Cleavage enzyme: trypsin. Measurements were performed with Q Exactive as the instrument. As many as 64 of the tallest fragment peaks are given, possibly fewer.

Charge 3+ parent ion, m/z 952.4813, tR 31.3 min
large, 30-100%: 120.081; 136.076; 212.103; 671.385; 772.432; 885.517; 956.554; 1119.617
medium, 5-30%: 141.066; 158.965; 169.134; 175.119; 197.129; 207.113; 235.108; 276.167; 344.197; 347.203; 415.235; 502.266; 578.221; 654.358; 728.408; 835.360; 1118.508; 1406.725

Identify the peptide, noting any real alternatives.
#1 FSNNDTGVSPVFALGTEYAITPNIATR (prob. 99%)

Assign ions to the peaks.
mz,ion
120.081,Imm-F
772.432,y7
671.385,y6
885.517,y8
1119.617,y10
956.554,y9
136.076,Imm-Y
212.103,internal-PN
175.119,y1
1406.725,y13
1118.508,b11
169.134,internal-PV-CO
415.235,internal-PVFA
654.358,y6-NH3
197.129,internal-PV
347.203,y3
835.360,b8
276.167,y2
235.108,b2
578.221,b5
344.197,internal-PVF
207.113,a2

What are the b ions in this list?
b2, b5, b8 and b11.

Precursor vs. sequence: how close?
From the calculated m/z, 952.4785, an error of +2.9 ppm follows.

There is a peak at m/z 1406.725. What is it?
The m/z 1406.725 peak is y13, meaning the last 13 residues (GTEYAITPNIATR), charge 1+.

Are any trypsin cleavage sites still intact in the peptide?
There are none.